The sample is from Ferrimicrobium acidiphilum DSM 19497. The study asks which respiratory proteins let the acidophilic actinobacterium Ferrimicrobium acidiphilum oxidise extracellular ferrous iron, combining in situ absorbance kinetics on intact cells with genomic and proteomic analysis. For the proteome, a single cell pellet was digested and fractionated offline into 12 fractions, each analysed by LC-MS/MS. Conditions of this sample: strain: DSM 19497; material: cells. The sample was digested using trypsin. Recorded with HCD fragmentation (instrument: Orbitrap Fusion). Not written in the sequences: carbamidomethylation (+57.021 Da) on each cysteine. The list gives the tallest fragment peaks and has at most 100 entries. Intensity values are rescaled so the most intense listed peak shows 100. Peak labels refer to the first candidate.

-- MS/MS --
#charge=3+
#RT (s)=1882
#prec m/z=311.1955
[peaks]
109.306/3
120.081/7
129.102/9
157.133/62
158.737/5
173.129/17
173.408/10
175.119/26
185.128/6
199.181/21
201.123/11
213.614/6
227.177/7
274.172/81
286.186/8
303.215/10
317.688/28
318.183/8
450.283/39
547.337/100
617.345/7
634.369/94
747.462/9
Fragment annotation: immonium F (120.08), a2 (157.13), int. IS-28 (173.13), y1 (175.12), b2 (185.13), int. LI-28 (199.18), int. IS (201.12), int. LI (227.18), y4^2 (274.17), y2-17 (286.19), y2 (303.22), y5^2 (317.69), y3 (450.28), y4 (547.34), y5-17 (617.35), y5 (634.37)
Best candidate: ALISPFKR 99%
Modified residues: none
Elemental formula: C44H74N12O10
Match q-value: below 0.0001
Source protein: Ycf48-like protein (FEAC_23920, A0A0D8FUA9)
Protein's organism: Ferrimicrobium acidiphilum
Precursor neutral mass: 930.565 Da